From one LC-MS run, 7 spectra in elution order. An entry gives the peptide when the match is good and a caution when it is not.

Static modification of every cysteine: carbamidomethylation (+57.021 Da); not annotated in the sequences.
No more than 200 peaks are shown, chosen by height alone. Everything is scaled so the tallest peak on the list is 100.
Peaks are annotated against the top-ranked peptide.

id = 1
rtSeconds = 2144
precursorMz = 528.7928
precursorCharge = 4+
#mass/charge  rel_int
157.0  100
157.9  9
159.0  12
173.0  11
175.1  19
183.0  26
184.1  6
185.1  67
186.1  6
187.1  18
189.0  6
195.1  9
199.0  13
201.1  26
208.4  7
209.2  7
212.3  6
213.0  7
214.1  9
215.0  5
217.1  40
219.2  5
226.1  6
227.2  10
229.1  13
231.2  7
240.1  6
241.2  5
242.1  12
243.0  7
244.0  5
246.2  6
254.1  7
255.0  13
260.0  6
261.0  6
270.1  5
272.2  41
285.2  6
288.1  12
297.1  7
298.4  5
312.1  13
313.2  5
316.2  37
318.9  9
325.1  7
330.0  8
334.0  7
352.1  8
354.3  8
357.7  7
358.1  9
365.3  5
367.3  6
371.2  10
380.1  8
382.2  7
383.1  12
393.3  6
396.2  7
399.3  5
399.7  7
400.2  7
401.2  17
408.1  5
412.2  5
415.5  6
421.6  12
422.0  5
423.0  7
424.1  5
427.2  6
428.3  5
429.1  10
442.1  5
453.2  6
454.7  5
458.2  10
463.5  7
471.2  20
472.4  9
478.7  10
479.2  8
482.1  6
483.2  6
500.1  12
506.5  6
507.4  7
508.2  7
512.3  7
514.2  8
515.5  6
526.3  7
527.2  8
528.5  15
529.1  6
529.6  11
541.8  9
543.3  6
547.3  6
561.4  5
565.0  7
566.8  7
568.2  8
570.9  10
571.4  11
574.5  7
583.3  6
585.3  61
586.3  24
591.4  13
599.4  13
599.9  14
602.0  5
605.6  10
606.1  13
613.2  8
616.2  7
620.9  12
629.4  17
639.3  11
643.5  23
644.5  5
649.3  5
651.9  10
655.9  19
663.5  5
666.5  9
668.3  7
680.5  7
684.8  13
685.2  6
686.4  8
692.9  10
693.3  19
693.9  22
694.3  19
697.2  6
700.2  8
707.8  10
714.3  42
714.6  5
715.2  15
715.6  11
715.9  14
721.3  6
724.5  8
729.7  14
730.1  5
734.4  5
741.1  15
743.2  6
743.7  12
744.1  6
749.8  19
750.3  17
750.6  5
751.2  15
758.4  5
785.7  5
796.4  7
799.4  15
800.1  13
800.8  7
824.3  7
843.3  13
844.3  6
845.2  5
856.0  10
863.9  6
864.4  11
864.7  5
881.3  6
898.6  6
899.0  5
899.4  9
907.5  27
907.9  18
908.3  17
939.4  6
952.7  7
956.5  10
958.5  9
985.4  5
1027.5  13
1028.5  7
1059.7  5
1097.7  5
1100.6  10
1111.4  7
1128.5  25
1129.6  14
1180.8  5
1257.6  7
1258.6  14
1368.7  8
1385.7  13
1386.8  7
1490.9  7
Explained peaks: {"175.1": "y1 +R", "288.1": "y2 +L", "401.2": "y3 +L", "985.4": "y9", "743.7": "y14++", "1027.5": "y19++", "412.2": "b4", "856.0": "b17++", "285.2": "a3"}
Top candidate: GVRVVNCARGGIVDEGALLR selected as M+1
Est. probability: 35%
Other candidates: SLPGYMTRHNNLDLVIIR - 20%; none of these - 45%
Another sequence also explains some of the peaks.
Measured neutral mass: 2111.142 Da (M+1 peak)

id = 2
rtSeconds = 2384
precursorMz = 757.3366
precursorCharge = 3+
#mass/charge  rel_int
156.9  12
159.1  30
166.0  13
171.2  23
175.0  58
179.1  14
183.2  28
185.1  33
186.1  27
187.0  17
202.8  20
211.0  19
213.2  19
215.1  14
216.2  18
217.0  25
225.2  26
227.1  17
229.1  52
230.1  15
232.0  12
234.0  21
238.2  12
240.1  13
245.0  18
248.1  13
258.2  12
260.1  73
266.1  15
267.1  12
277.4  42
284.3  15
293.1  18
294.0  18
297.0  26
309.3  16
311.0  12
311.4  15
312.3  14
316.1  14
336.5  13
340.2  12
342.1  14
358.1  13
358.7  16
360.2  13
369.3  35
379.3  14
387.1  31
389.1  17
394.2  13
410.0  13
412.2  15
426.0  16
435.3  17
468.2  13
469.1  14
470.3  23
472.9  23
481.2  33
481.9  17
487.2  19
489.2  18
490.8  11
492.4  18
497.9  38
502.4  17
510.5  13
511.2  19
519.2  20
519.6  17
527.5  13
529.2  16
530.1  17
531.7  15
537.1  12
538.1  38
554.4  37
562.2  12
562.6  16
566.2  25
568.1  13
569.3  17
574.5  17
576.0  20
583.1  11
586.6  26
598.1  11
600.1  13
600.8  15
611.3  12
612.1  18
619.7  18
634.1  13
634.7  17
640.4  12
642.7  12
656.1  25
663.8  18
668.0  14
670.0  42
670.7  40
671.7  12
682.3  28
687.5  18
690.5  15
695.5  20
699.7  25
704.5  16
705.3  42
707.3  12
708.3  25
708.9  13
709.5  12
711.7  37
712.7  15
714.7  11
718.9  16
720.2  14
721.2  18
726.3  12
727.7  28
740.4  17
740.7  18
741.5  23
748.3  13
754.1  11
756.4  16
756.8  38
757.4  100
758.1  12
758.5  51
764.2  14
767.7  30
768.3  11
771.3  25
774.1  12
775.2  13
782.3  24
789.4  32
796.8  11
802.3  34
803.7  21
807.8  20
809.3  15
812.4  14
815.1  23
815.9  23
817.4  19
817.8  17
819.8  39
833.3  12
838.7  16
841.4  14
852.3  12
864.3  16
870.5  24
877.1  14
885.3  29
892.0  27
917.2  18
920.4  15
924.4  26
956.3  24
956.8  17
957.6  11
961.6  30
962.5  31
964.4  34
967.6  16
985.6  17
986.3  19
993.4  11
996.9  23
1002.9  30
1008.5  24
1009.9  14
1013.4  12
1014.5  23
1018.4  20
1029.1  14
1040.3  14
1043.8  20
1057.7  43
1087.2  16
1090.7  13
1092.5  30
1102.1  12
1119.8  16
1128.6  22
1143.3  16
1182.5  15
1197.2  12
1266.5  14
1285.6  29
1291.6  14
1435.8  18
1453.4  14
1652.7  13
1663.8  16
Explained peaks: no assignments
Top candidate: unidentified
Measured neutral mass: 2268.988 Da

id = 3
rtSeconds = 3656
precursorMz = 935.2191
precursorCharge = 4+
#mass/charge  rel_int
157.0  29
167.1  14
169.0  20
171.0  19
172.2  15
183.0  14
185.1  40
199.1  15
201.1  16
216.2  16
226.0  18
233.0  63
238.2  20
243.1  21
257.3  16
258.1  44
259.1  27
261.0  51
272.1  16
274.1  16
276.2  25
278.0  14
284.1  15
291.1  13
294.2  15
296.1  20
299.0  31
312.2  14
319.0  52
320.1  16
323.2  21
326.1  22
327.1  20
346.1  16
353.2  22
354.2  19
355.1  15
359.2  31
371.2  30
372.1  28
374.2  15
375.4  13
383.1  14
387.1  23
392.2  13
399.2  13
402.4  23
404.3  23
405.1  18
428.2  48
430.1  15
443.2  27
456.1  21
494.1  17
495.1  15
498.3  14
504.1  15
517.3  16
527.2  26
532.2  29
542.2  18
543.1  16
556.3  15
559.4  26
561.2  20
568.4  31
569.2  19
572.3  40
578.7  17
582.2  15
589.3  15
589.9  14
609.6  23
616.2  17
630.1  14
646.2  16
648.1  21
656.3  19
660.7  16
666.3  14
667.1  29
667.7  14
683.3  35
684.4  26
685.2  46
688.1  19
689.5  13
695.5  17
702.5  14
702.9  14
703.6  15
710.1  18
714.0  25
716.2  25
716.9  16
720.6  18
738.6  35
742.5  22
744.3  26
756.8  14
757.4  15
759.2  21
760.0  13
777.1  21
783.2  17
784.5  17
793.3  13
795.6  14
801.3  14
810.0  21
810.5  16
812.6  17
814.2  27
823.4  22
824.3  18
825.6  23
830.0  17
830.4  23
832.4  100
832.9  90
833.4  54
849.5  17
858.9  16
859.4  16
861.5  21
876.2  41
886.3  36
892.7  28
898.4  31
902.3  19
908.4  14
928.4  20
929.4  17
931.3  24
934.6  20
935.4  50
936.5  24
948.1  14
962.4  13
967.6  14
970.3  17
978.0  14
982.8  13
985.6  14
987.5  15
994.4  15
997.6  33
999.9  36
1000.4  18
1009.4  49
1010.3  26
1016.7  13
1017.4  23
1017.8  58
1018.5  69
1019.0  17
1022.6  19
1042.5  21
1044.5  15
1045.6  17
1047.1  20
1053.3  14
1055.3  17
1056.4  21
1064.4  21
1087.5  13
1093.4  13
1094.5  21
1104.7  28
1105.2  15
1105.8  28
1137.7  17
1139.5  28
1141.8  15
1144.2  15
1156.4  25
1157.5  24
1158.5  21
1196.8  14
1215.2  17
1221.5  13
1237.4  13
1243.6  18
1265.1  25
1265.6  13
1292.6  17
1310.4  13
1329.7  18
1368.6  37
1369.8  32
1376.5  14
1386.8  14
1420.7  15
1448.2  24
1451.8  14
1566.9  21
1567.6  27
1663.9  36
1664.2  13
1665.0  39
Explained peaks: {"276.2": "y2 +EK", "568.4": "y4 +YE", "1045.6": "y8", "1368.6": "y11 +PEP", "1566.9": "y13 +PT", "1663.9": "y14 +P", "832.4": "y14++", "876.2": "y15++ +S", "1017.8": "y18++ +PSV", "1104.7": "y20++ +SS", "171.0": "b2 +LG", "272.1": "b3 +T", "456.1": "b5 +PS", "1009.4": "b10", "1156.4": "b11 +F", "683.3": "b7-H2O", "1010.3": "b10 isotope"}
Top candidate: LGTPSNMPPNFPYISSPSVSPPTPEPLHKVYEEK selected as M+1
Est. probability: 85%
Other candidates: none of these - 15%
Measured neutral mass: 3736.847 Da (M+1 peak)

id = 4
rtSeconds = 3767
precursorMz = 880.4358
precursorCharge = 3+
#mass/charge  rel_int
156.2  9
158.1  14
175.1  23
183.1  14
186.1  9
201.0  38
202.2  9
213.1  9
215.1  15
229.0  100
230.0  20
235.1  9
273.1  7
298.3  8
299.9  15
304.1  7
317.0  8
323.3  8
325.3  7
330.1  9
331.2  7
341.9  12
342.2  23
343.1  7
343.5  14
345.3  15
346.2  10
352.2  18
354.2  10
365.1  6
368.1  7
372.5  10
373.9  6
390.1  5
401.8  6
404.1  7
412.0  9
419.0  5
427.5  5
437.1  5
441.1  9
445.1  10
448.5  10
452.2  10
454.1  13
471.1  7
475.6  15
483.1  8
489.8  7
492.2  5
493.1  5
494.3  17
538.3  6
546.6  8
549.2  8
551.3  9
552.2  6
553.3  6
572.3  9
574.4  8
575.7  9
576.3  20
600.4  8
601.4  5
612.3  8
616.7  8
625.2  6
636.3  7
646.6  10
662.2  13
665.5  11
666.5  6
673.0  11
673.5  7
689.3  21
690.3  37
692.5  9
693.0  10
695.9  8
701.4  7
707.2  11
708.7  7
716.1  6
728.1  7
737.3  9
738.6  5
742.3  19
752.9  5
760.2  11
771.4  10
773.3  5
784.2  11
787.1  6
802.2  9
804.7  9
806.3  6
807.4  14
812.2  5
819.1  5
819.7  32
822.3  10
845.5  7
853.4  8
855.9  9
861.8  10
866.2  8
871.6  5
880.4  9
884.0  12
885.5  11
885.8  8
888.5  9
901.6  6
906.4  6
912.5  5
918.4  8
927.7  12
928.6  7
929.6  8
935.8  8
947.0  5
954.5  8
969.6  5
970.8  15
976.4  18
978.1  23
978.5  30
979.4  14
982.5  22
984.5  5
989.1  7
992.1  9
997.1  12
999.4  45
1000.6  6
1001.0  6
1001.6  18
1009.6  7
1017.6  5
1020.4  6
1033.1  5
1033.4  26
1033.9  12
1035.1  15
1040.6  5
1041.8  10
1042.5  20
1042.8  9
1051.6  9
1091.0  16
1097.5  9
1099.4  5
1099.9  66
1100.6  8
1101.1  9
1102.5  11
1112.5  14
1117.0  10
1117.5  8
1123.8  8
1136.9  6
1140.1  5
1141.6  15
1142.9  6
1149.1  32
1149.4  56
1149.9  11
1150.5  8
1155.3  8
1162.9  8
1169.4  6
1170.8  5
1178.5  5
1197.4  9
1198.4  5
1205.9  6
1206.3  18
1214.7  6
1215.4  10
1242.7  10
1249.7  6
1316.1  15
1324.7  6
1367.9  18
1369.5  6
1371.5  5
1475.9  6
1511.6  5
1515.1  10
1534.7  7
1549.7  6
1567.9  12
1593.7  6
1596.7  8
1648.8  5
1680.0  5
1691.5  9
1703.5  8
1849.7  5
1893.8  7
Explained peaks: {"175.1": "y1 +R", "437.1": "y3 +FD", "551.3": "y4 +N", "707.2": "y5 +R", "354.2": "y5++", "822.3": "y6 +D", "693.0": "y11++", "742.3": "y12++ +V", "806.3": "y13++ +K", "927.7": "y15++ +IE", "978.5": "y16++ +T", "1042.5": "y17++ +Q", "1099.9": "y18++ +D", "1149.4": "y19++ +V", "229.0": "b2 +DL", "342.2": "b3 +I", "1648.8": "b14", "273.1": "y2-NH3", "690.3": "y5-NH3", "1009.6": "b9-H2O", "201.0": "a2"}
Top candidate: DLIVDQTIEKVSFCAPDRNFDR selected as M+1
Est. probability: 95%
Measured neutral mass: 2638.286 Da (M+1 peak)

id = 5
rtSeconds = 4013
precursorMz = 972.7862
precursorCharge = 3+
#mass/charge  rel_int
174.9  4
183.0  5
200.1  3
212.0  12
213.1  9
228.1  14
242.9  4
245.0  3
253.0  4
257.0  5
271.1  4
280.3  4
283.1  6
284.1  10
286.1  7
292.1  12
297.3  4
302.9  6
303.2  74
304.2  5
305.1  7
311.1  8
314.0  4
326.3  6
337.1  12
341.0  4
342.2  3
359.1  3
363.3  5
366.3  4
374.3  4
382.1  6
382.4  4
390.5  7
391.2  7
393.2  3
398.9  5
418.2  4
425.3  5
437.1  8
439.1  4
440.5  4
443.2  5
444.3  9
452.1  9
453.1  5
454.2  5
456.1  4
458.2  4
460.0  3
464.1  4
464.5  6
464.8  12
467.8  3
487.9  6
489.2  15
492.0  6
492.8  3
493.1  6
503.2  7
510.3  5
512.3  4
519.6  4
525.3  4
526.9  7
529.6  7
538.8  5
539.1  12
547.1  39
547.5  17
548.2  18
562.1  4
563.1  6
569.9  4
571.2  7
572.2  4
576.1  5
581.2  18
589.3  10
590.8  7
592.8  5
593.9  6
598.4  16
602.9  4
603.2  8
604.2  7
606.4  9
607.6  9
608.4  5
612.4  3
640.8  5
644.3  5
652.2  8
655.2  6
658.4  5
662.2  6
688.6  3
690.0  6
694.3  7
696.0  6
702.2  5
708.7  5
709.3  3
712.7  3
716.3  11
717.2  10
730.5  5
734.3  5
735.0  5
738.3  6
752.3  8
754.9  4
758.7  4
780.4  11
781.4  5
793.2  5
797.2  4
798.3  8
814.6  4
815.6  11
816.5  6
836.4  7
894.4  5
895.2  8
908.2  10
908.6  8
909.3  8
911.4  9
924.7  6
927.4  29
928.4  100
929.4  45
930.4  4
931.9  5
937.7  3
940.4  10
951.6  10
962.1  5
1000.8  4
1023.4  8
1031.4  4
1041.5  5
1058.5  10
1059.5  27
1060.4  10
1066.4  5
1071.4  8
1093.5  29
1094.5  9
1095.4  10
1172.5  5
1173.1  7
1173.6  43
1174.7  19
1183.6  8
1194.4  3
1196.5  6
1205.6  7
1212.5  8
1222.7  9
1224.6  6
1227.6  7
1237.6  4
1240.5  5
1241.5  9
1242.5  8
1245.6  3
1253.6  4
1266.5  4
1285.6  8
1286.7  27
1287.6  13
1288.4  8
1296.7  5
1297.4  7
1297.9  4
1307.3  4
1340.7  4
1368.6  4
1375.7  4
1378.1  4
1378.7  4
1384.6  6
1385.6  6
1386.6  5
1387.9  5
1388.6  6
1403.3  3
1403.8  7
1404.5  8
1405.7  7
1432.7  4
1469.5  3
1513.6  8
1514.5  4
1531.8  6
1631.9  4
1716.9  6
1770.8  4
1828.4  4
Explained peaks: no assignments
Top candidate: no reliable match
Measured neutral mass: 2915.337 Da

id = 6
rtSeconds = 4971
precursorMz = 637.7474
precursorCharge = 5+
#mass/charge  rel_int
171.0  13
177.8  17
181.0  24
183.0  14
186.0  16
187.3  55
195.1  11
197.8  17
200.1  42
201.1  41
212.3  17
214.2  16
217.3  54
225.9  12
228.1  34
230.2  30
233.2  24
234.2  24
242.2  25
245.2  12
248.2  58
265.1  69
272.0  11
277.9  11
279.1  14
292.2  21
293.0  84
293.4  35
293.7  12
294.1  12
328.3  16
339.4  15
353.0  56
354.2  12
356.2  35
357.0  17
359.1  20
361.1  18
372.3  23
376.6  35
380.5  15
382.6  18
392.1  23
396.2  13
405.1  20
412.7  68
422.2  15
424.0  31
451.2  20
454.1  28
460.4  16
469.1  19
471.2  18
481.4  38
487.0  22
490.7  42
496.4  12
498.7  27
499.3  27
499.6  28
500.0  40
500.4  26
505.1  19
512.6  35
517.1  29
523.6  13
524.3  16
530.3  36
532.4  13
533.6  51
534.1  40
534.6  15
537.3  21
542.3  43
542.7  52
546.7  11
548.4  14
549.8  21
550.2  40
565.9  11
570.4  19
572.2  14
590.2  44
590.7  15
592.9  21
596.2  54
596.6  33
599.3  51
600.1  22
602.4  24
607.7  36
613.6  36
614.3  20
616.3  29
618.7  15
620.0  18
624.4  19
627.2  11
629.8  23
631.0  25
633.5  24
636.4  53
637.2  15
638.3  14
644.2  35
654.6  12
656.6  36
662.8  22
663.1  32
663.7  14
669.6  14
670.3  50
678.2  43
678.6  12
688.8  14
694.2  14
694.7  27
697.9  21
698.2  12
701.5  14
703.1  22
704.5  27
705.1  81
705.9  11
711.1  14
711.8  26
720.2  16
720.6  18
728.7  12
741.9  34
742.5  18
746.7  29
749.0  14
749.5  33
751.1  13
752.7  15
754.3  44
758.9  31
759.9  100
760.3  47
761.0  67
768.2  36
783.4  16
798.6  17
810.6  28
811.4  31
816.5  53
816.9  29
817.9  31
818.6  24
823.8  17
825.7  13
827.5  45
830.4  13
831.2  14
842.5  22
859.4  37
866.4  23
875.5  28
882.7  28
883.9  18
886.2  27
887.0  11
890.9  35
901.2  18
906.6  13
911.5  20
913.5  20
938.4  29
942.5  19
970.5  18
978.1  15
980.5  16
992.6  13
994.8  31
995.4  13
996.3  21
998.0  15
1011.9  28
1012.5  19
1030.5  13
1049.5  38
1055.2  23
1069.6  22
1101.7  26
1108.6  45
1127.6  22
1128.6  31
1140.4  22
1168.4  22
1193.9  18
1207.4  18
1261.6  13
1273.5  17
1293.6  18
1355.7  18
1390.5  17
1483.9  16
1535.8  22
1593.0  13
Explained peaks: {"248.2": "y2 +TK", "361.1": "y3 +I", "859.4": "y7", "1127.6": "y9 +MH", "1355.7": "y11 +EV", "816.5": "y13++ +LY", "356.2": "b3 +QKV", "471.2": "b4 +D", "542.3": "b5 +A", "524.3": "b5-H2O", "328.3": "a3", "663.1": "b11++ or y16+++", "842.5": "b7 or y7-NH3"}
Top candidate: QKVDAYHLQLQNLLYEVMHLQKEITK selected as M+2
Est. probability: 95%
Measured neutral mass: 3183.701 Da (M+2 peak)

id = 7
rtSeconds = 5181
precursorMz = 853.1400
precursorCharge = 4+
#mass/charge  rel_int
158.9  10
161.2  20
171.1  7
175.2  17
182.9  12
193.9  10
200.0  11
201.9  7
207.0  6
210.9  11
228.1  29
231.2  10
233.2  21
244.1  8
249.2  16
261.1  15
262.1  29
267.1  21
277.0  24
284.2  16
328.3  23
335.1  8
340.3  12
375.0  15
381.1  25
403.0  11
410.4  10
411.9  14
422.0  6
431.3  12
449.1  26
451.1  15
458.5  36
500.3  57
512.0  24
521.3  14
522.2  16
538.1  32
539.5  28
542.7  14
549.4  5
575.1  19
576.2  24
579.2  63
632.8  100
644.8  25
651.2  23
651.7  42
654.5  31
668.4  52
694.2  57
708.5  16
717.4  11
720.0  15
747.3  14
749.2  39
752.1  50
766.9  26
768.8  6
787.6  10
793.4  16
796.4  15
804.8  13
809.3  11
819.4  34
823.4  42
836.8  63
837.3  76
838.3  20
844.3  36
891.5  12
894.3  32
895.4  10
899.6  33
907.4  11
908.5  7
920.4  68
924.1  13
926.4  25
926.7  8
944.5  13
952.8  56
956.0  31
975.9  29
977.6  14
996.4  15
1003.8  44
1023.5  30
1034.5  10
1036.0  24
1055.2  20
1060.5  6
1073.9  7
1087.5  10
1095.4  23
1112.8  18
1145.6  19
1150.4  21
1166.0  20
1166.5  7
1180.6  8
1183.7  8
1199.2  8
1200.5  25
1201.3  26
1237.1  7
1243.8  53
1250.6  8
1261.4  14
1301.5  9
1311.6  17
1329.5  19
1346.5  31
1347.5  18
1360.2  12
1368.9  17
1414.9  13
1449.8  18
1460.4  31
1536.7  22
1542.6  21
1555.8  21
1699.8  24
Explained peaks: {"175.2": "y1 +R", "262.1": "y2 +S", "522.2": "y4 +ME", "579.2": "y5 +G", "694.2": "y6 +D", "809.3": "y7 +D", "924.1": "y8 +D", "1055.2": "y9 +M", "1199.2": "y11 +SG", "1346.5": "y12 +F", "1166.0": "y20++", "920.4": "y23+++ +WKN", "267.1": "b2 +EH", "538.1": "b5 +LSA", "651.2": "b6 +L", "836.8": "b14++", "894.3": "b15++ +N", "244.1": "y2-H2O", "1095.4": "y10-NH3", "1329.5": "y12-NH3", "449.1": "b4-H2O", "819.4": "b7-H2O", "1542.6": "b13-NH3", "1180.6": "a10", "158.9": "immonium W", "1347.5": "y12 isotope"}
Top candidate: EHLSALWKNEGFFLNYLFSGMDDDGMESR selected as M+1
Est. probability: 95%
Measured neutral mass: 3408.531 Da (M+1 peak)

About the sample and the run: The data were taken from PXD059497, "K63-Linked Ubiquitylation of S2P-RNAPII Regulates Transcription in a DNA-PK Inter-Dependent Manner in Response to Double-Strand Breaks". The biological source of the sample is Homo sapiens. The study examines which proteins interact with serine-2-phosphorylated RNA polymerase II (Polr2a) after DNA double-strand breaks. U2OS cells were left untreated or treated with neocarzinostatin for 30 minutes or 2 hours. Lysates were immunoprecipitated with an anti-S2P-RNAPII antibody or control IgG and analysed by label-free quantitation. The digest was prepared with trypsin. MS instrument: Orbitrap Fusion Lumos | fragmentation: HCD. Fragment m/z values are accurate only to about 0.5.